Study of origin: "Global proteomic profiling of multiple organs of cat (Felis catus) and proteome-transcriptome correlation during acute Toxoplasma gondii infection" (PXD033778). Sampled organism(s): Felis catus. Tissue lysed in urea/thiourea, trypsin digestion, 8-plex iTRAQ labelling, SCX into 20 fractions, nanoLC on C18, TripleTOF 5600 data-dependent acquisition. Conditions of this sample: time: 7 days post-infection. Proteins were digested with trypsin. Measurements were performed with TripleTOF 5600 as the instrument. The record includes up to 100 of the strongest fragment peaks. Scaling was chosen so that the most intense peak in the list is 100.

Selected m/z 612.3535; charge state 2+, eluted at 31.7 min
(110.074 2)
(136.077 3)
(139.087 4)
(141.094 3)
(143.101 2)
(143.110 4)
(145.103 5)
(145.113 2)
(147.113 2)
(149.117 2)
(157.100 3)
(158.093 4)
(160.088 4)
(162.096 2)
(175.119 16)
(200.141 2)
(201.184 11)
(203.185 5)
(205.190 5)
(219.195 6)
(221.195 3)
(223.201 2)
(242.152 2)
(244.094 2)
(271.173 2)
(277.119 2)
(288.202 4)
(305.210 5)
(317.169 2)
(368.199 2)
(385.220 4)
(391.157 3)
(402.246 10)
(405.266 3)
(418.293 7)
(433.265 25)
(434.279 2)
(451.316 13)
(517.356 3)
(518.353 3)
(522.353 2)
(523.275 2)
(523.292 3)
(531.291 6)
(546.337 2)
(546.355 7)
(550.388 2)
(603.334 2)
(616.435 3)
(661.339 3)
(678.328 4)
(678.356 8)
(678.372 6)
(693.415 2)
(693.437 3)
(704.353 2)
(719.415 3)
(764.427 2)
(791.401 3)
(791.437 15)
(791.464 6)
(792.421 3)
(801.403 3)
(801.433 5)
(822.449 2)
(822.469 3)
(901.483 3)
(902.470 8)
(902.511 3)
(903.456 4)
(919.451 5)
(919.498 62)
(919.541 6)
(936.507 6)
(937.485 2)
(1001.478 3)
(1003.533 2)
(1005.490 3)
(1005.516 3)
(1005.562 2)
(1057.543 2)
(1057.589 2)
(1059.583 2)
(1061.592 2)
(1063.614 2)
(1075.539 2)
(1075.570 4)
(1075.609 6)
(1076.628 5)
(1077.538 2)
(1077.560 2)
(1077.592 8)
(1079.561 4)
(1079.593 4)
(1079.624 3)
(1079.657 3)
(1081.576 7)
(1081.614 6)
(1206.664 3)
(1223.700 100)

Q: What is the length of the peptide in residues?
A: Length: 7 residues.

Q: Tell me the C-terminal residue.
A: R, that is, arginine.

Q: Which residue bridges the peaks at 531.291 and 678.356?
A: A difference of 147.065 is observed; it matches phenylalanine (F), residue mass 147.068.

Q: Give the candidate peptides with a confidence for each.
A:
#1 (+304.21)-QLFENLR	0.99

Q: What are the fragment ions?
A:
- 175.119: y(1)
- 288.202: y(2)
- 402.246: y(3)
- 531.291: y(4)
- 678.356: y(5)
- 791.437: y(6)
- 433.265: b(1)
- 546.355: b(2)
- 693.415: b(3)
- 822.469: b(4)
- 936.507: b(5)
- 158.093: y(1)-NH3
- 271.173: y(2)-NH3
- 385.220: y(3)-NH3
- 661.339: y(5)-NH3
- 518.353: a(2)
- 1223.700: parent
- 391.157: int FEN
- 305.210: whole tag

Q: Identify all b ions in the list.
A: b1, b2, b3, b4 and b5.